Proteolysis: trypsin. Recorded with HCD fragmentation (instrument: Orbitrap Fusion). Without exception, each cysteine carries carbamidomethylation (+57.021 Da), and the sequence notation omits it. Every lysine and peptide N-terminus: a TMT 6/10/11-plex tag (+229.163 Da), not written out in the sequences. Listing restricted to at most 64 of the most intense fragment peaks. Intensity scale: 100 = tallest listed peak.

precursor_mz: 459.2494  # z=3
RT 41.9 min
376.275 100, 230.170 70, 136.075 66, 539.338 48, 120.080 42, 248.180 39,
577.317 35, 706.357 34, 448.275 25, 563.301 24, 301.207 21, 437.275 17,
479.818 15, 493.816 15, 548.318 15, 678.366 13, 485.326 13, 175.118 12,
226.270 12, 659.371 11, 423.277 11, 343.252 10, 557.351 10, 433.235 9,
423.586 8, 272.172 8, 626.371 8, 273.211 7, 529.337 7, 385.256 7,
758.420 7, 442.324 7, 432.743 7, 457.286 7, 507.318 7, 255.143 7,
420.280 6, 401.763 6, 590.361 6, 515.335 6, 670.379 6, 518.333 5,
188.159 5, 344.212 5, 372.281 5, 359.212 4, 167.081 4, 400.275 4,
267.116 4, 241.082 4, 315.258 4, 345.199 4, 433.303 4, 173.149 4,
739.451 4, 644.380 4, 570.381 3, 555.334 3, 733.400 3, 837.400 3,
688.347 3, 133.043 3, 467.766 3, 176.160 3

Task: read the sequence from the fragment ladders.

Precursor m/z 459.2494, charge 3+, neutral mass 1374.726 Da.

In the y series, reading runs from the C-terminus and begins at water plus a proton (19.018):
y1 376.275: +357.257 = K(+229.16)
y2 539.338: +163.063 = Y
y3 670.379: +131.041 = M
Interval from the last y ion to the full peptide (MH+): 705.35 = an unassigned stretch

The b series goes from the N-terminus, and its starting value is a proton (1.007):
b1 301.207: +300.200 = A with the terminal +229.16
b2 448.275: +147.068 = F
b3 577.317: +129.042 = E
b4 706.357: +129.040 = E
b5 837.400: +131.043 = M
How far from the last b ion to MH+ minus water? 520.32 = maybe K(+229.16) + Y; order not shown

Peptide matched to the spectrum: AFEEMYK, computed mass 1374.726 Da.

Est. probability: 0.98
Fragment ions: 376.275 = y1 | 230.170 = cleaved tag | 136.075 = imm Y | 539.338 = y2 | 120.080 = imm F | 577.317 = b3 | 706.357 = b4 | 448.275 = b2 | 301.207 = b1 | 678.366 = a4 | 273.211 = a1 | 420.280 = a2 | 670.379 = y3 | 837.400 = b5 | 688.347 = b4-H2O